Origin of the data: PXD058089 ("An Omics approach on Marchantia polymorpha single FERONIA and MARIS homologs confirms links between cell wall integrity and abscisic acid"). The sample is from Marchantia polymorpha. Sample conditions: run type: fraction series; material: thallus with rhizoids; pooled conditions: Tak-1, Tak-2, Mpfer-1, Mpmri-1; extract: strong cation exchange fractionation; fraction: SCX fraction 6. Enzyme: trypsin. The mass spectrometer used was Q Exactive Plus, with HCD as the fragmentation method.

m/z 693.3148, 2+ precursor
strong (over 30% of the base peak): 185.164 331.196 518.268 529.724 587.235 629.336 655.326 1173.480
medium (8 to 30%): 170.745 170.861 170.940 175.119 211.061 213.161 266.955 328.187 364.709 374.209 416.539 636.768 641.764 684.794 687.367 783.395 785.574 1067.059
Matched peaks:
587.24 y10++
518.27 y5
1173.48 y10
185.16 a2
529.72 y9++
655.33 y6
175.12 y1
783.40 y7
636.77 y11++
374.21 y3
684.79 parent-NH3++
328.19 b3
213.16 b2
Candidate: LVDC[Carbamidomethyl]DQHGSQAR
Probability: 99%
Calculated mass: 1384.6154 Da
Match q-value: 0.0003
Precursor neutral mass: 1384.615 Da
Stretches of unproven order: C4-D5, G8-S9, Q10-A11